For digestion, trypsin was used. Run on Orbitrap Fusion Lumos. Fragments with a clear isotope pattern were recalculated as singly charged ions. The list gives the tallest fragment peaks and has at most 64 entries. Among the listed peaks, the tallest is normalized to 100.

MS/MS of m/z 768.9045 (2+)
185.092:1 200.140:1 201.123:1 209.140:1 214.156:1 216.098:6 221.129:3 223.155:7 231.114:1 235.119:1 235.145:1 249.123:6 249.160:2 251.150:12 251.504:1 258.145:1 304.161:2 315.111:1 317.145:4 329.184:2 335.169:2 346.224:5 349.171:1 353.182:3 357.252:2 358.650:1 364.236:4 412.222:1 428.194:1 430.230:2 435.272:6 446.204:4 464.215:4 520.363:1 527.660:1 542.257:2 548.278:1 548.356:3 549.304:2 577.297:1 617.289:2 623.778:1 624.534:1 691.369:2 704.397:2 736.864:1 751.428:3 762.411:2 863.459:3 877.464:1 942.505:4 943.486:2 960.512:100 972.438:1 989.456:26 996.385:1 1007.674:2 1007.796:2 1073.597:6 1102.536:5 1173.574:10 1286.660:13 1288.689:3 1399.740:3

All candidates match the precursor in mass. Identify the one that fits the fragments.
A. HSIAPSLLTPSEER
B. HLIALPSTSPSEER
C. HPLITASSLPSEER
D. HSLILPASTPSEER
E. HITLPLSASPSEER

Option B, HLIALPSTSPSEER.

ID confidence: very high, 99%
Identified fragments:
mz,ion
304.161,y2
617.289,y5
989.456,y9
1102.536,y10
1173.574,y11
1286.660,y12
1399.740,y13
251.150,b2
364.236,b3
435.272,b4
548.356,b5
691.369,y13-H2O²⁺
346.224,b3-H2O
223.155,a2
520.363,a5